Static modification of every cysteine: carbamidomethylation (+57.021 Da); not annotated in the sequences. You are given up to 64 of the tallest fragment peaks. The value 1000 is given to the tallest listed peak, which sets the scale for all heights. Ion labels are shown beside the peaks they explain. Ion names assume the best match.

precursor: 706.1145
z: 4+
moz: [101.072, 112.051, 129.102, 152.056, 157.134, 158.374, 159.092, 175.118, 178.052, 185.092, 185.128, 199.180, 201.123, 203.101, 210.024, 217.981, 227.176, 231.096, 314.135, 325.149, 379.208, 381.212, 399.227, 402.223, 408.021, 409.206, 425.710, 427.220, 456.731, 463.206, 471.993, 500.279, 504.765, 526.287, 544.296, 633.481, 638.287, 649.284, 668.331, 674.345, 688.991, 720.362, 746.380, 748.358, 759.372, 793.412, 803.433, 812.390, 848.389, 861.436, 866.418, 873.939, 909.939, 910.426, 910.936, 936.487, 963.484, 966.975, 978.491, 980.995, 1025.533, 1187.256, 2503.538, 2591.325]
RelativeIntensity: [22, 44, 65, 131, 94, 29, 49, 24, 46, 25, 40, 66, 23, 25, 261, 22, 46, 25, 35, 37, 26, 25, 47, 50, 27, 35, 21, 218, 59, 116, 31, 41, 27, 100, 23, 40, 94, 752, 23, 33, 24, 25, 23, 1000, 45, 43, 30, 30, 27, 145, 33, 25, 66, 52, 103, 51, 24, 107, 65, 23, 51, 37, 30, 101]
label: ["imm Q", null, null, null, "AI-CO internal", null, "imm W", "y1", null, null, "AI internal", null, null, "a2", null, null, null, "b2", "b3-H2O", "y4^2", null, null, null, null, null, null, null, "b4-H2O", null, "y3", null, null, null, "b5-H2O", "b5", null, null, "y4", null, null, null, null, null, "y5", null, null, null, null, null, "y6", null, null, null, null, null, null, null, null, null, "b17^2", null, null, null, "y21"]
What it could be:
- ETTIVWEKETGKPIYNAIVWQCR | 90%
Modifications: only the fixed ones; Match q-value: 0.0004; Protein match: Glycerol kinase (glpK, P0A6F4); Protein positions: 85-107; Neutral mass: 2820.429 Da; Residues whose order the peaks leave open: E1-T2, T3-V5, W6-A17, Q21-C22

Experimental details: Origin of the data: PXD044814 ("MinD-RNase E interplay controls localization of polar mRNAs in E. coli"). The biological source of the sample is Escherichia coli. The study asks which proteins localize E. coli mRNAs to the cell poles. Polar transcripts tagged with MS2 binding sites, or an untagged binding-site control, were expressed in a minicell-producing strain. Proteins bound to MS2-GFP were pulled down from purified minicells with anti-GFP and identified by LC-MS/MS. Digestion: trypsin. What were the spectra measured on? Q Exactive Plus. These are deconvoluted peaks, so an ion of higher charge, the precursor included, can appear at its 1+ m/z.